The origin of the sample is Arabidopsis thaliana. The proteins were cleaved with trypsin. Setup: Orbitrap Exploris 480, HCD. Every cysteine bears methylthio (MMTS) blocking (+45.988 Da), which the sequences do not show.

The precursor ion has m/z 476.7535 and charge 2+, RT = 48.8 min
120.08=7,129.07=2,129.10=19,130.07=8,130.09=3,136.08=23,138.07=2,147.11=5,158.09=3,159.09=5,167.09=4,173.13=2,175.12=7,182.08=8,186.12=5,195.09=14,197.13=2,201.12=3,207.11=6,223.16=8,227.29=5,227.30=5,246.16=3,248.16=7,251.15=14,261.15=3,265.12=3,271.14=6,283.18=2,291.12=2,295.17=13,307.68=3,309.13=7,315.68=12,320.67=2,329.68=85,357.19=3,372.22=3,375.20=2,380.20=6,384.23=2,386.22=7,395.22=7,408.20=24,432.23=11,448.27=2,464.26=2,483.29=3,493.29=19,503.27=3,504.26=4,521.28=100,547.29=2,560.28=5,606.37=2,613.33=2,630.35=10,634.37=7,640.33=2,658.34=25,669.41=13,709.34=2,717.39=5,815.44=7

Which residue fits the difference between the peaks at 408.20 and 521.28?
Here the gap is 113.08, a match for leucine or isoleucine (L/I) with its residue mass of 113.08.

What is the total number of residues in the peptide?
The peptide has 8 residues.

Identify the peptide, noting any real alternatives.
HGNVLHLY
Estimated confidence: secure

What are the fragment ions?
- 136.08: Imm-Y
- 167.09: a(2)
- 182.08: y(1)
- 195.09: b(2)
- 223.16: internal LH-CO
- 251.15: internal LH
- 261.15: b(5)++
- 271.14: internal GNV
- 291.12: b(3)-H2O
- 295.17: y(2)
- 309.13: b(3)
- 320.67: b(6)-H2O++
- 329.68: b(6)++
- 380.20: a(4)
- 384.23: internal GNVL
- 386.22: b(7)++
- 408.20: b(4)
- 432.23: y(3)
- 464.26: internal NVLH
- 493.29: a(5)
- 503.27: b(5)-H2O
- 504.26: b(5)-NH3
- 521.28: b(5)
- 630.35: a(6)
- 640.33: b(6)-H2O
- 658.34: b(6)
- 815.44: y(7)

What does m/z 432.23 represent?
m/z 432.23 = y(3); the last 3 residues (HLY), charge 1+.

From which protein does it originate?
Methylcrotonoyl-CoA carboxylase subunit alpha, mitochondrial (MCCA, Q42523), residues 254 to 261 (not unique: other genes encoding it, 2).

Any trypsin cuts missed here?
No missed cleavages.